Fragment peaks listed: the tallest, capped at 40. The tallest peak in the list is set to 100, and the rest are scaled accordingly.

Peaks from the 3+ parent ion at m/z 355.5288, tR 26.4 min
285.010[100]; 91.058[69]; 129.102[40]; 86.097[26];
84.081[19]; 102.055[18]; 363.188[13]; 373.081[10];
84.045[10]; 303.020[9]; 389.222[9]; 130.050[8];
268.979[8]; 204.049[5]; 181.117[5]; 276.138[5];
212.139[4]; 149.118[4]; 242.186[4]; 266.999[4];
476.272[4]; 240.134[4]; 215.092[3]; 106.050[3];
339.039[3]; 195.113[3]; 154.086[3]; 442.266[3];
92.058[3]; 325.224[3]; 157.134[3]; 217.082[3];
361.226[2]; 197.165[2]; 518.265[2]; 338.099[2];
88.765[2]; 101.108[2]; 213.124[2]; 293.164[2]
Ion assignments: 106.050 [y1], 363.188 [y3], 476.272 [y4], 276.138 [b2], 389.222 [b3], 195.113 [b3(2+)], 518.265 [b4], 217.082 [y2-18], 212.139 [b2-64], 325.224 [b3-64], 101.108 [a1], 361.226 [a3], 84.045 [imm(E-18)], 84.081 [imm(K-17)], 86.097 [imm(L/I)], 102.055 [imm(E)]
Top hit: KM(ox)IEAIKES (high)
Modified residues: oxidation on M2
Theoretical neutral mass: 1063.5583 Da
Share of listed intensity explained: 29%
Cleavages seen: 6 of 8
Protein match: FACT complex subunit SPT16 (SUPT16H, Q9Y5B9)
Location: 120-128
Species: Homo sapiens
Observed mass: 1063.565 Da
Residues the ladder does not order: K1-M2, K7-E8

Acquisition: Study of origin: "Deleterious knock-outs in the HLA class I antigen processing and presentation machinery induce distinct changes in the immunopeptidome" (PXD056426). Organism(s): Homo sapiens. Sample conditions: strain: HAP1; material: cultured cells; extract: HLA class I immunopeptides (W6/32 immunoprecipitation). The peptides were not produced by a protease digestion step. MS instrument: Q Exactive HF | fragmentation: HCD.